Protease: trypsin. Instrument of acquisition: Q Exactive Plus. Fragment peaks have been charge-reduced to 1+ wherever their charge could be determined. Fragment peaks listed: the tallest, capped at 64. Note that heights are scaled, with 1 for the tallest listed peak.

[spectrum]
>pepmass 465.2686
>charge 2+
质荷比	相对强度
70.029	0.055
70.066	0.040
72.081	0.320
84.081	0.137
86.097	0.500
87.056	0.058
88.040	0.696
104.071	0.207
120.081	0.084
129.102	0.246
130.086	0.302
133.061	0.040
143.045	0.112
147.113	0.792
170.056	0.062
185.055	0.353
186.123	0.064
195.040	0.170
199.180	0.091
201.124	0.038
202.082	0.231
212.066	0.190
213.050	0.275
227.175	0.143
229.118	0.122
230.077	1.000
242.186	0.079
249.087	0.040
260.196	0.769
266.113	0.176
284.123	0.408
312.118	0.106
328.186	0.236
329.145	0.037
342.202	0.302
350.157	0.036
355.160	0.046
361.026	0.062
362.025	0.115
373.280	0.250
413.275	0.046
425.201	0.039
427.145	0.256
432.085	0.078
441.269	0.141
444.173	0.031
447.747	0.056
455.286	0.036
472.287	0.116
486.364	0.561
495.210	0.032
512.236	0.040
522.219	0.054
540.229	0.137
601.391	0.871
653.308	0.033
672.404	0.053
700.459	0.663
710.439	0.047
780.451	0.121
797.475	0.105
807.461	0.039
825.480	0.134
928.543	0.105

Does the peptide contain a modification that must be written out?
No, nothing to report.

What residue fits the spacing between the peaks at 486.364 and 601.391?
Spacing 115.027 -> aspartate (D), residue mass 115.027.

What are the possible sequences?
1) DNVDLIIK (confidence 0.99)

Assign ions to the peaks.
b2 230.077; y5 601.391; y1 147.113; y2 260.196; a1 88.040; y6 700.459; y4 486.364; Imm-L/I 86.097; Imm-V 72.081; y1-NH3 130.086; int. DLI 342.202; b2-NH3 213.050; b4-NH3 427.145; y3 373.280; y1-H2O 129.102; int. VDL 328.186; a2 202.082; b2-H2O 212.066; int. LI 227.175; int. VDLI 441.269; Imm-K-NH3 84.081; b5-NH3 540.229; int. DL 229.118; b3-NH3 312.118; y7-NH3 797.475; int. LI-CO 199.180; y2-H2O 242.186; Imm-N 87.056; int. DL-CO 201.124; b3 329.145; int. DLII 455.286; b6-NH3 653.308; b4 444.173

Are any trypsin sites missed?
Missed sites: 0.

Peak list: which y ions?
y1, y2, y3, y4, y5 and y6.